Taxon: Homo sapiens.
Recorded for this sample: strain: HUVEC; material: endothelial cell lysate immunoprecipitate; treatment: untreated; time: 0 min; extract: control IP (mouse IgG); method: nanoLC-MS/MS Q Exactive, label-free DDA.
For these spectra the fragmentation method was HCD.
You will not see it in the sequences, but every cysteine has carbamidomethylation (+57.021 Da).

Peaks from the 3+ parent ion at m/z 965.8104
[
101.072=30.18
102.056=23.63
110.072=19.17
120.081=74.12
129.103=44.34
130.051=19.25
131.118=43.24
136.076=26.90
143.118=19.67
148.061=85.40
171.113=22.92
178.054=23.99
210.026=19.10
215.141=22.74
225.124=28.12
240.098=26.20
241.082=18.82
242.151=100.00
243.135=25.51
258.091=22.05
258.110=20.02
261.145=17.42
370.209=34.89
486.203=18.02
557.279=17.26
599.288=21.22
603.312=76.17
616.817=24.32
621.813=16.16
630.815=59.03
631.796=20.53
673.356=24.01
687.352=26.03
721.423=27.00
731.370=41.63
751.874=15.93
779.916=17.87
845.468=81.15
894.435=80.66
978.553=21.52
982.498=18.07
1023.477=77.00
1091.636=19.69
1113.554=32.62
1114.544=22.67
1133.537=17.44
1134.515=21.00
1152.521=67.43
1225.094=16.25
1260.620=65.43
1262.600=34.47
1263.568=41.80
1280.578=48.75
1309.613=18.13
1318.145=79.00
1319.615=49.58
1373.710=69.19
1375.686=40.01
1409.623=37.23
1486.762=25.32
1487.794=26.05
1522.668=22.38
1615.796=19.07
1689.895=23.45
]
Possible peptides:
  LQQLFNHTMFILEQEEYQREGIE - 0.99
Mods: none
Chemical formula: C129H195N33O41S
Calculated monoisotopic mass: 2894.3909 Da
Precursor error: +6.4 ppm
Matched intensity: 64%
Bond coverage: 16 of 22
Neutral mass: 2894.409 Da
Marked peaks:
[
101.072=30.18 = imm(Q)
102.056=23.63 = imm(E)
110.072=19.17 = imm(H)
120.081=74.12 = imm(F)
129.103=44.34 = ?
130.051=19.25 = y1-H2O
131.118=43.24 = ?
136.076=26.90 = imm(Y)
143.118=19.67 = GI-CO internal
148.061=85.40 = y1
171.113=22.92 = GI internal
178.054=23.99 = ?
210.026=19.10 = ?
215.141=22.74 = ?
225.124=28.12 = b2-NH3
240.098=26.20 = EQ-H2O internal
241.082=18.82 = ?
242.151=100.00 = b2
243.135=25.51 = y2-H2O
258.091=22.05 = ?
258.110=20.02 = EQ internal
261.145=17.42 = y2
370.209=34.89 = b3
486.203=18.02 = ?
557.279=17.26 = b9++
599.288=21.22 = ?
603.312=76.17 = y5
616.817=24.32 = ?
621.813=16.16 = b10-H2O++
630.815=59.03 = b10++
631.796=20.53 = ?
673.356=24.01 = ?
687.352=26.03 = b11++
721.423=27.00 = ?
731.370=41.63 = y6
751.874=15.93 = ?
779.916=17.87 = ?
845.468=81.15 = ?
894.435=80.66 = y7
978.553=21.52 = ?
982.498=18.07 = ?
1023.477=77.00 = y8
1091.636=19.69 = ?
1113.554=32.62 = b9
1114.544=22.67 = ?
1133.537=17.44 = y18++
1134.515=21.00 = y9-H2O
1152.521=67.43 = y9
1225.094=16.25 = b19++
1260.620=65.43 = b10
1262.600=34.47 = ?
1263.568=41.80 = ?
1280.578=48.75 = y10
1309.613=18.13 = b21-NH3++
1318.145=79.00 = b21++
1319.615=49.58 = ?
1373.710=69.19 = b11
1375.686=40.01 = ?
1409.623=37.23 = y11
1486.762=25.32 = ?
1487.794=26.05 = ?
1522.668=22.38 = ?
1615.796=19.07 = ?
1689.895=23.45 = ?
]